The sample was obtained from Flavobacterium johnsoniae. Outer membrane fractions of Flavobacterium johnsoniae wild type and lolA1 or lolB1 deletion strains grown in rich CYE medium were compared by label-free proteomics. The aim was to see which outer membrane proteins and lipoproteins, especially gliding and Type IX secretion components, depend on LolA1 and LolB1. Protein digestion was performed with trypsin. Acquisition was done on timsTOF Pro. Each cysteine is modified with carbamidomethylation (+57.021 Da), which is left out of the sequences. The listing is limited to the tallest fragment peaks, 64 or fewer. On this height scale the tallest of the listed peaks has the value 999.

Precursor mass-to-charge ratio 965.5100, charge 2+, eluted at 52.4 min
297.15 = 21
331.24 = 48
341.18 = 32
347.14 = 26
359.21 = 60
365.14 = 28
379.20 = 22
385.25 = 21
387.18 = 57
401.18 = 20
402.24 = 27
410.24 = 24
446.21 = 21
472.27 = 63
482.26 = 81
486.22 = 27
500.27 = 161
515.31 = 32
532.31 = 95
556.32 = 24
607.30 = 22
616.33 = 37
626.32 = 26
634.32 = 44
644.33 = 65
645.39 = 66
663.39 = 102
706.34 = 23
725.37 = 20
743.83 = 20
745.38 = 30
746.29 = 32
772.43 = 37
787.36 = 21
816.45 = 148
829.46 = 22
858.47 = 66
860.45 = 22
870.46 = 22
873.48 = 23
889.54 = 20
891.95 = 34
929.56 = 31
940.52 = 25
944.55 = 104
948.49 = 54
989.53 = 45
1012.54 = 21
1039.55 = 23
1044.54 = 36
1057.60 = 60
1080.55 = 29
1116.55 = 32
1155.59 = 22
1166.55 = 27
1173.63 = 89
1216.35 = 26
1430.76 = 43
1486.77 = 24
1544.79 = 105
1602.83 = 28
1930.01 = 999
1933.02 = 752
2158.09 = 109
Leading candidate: SEGLIGSLEDIGNISIANK
Posterior probability: 90%
Mods: none; Molecular formula: C82H140N22O31; Precursor mass error: -0.0 ppm; Intensity explained: 43%; Cleavages seen: 7 of 18; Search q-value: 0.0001; Observed mass: 1929.005 Da; Stretches of unproven order: S1-L4, G6-S7, E9-I11, G12-N13, S15-K19
Peak labels: 387.18 b4 | 482.26 b5-H2O | 500.27 b5 | 532.31 y5 | 616.33 a7 | 626.32 b7-H2O | 644.33 b7 | 645.39 y6 | 772.43 y15 2+ | 816.45 y8 | 1155.59 y11-H2O | 1173.63 y11 | 1430.76 y14 | 1930.01 p